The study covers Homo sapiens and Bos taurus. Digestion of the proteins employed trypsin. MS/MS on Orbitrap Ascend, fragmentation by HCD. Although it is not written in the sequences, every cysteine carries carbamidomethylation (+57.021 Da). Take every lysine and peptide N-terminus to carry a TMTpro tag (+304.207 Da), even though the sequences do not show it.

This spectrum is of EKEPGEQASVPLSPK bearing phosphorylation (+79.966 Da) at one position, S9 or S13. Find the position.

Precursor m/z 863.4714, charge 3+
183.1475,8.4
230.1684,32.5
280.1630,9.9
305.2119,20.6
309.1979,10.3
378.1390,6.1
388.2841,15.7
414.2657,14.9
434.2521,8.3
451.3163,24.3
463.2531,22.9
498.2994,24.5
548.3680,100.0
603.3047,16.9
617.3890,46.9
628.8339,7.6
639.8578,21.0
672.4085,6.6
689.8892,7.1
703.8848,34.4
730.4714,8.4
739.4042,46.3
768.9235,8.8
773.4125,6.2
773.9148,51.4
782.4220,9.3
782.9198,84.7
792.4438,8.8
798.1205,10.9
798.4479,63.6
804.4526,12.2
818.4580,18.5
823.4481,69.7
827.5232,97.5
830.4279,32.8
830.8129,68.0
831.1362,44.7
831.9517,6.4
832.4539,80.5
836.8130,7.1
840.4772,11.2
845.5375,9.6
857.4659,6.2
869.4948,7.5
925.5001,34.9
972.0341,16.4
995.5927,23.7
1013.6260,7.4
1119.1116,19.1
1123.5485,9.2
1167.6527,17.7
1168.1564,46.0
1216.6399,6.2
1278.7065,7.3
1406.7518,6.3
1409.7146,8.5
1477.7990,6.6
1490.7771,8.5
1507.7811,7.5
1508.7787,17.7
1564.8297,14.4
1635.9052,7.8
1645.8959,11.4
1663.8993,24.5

So it is S13: EKEPGEQASVPLS[+79.9663]PK. Fits S13, not S9: b9++ at 782.9198, b10++ at 832.4539 and y5+ at 925.5001.

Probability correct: 99%
Fragment annotation: 548.3680 y2+ | 827.5232 y5-H3PO4+ | 782.9198 b9++ | 832.4539 b10++ | 823.4481 b10-H2O++ | 830.8129 parent-H3PO4+++ | 773.9148 b9-H2O++ | 617.3890 y3-H3PO4+ | 739.4042 b8++ | 925.5001 y5+ | 703.8848 b7++ | 498.2994 b3++ | 1663.8993 b10+ | 451.3163 y1+ | 995.5927 b3+ | 463.2531 y5++ | 639.8578 b6++ | 305.2119 cleaved tag | 972.0341 b13-H3PO4++ | 414.2657 y5-H3PO4++ | 1564.8297 b9+ | 1645.8959 b10-H2O+ | 309.1979 y3-H3PO4++ | 730.4714 y4-H3PO4+ | 434.2521 b1+ | 1635.9052 a10+ | 1013.6260 y7-H3PO4+ | 1278.7065 b6+ | 1477.7990 b8+ | 1406.7518 b7+ | 857.4659 parent-H2O+++ | 378.1390 internal PLS[+79.9663]